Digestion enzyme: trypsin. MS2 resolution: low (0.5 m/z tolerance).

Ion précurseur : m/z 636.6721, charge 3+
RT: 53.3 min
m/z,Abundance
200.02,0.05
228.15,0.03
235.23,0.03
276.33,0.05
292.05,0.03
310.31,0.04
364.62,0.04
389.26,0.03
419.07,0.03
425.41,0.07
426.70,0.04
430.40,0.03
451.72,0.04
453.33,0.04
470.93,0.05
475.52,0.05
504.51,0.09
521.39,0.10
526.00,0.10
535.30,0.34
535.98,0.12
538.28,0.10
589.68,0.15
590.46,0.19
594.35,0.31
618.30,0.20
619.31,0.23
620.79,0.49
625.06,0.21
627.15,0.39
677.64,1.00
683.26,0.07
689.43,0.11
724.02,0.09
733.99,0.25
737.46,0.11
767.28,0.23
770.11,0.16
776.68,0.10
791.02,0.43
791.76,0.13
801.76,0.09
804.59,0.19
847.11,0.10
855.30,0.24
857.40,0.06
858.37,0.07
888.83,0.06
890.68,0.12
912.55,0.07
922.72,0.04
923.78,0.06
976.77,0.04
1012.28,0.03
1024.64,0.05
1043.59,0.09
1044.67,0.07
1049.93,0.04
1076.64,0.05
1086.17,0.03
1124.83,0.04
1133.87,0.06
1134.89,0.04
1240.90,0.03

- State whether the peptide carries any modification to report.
  Yes. Modification(s): carbamidomethylation on C6.

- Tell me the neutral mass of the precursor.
  From (m/z − 1.00728) × 3 we get 1906.994 Da.

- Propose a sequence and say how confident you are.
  {"QKLTVC(cam)PIIDGEEHLR": "98%"}

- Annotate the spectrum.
  y3 at 425.41, y5 at 683.26, y7 at 855.30, y10(2+) at 589.68, y13(2+) at 770.11, y15(2+) at 890.68, y15(3+) at 594.35, b8(2+) at 470.93, b12(2+) at 677.64, b4-18 at 453.33